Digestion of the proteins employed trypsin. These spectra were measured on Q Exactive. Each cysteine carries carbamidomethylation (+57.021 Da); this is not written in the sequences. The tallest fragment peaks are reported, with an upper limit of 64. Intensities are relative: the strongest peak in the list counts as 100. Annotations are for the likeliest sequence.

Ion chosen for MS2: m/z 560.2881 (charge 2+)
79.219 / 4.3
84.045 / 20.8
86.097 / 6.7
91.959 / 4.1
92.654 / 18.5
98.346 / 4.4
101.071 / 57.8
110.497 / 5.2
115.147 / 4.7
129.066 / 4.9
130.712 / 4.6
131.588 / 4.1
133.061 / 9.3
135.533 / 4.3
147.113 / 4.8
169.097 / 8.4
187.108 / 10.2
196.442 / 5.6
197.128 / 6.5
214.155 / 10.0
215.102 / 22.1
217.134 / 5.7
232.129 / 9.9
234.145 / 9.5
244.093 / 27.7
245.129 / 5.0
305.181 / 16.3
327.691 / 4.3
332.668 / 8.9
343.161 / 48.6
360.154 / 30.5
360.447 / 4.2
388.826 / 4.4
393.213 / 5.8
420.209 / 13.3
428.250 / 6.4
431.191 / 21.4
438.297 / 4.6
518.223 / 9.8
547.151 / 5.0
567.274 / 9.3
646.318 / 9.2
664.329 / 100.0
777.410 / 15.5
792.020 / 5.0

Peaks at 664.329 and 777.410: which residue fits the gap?
The gap amounts to 113.081; the matching residue is leucine or isoleucine (L/I) at residue mass 113.084.

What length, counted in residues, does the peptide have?
It contains 10 residues.

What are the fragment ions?
84.045 → immonium Q-NH3
86.097 → immonium L/I
101.071 → immonium Q
147.113 → y1
187.108 → a2
215.102 → b2
217.134 → internal-PF-CO
234.145 → y2
244.093 → internal-DQ
245.129 → internal-PF
305.181 → y3
332.668 → y6++
343.161 → b3
360.154 → internal-PFD
420.209 → y4
431.191 → internal-PFDA
518.223 → internal-PFDAS
567.274 → y5
646.318 → y6-H2O
664.329 → y6
777.410 → y7

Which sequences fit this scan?
VDQIPFDASK (secure)

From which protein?
Scinderin like a (scinla, A0A671V506), residues 360 to 369.

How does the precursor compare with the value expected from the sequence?
Theory gives m/z 560.2877; the error is then +0.8 ppm.

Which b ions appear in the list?
b2 and b3.

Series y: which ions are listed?
y1, y2, y3, y4, y5, y6 and y7.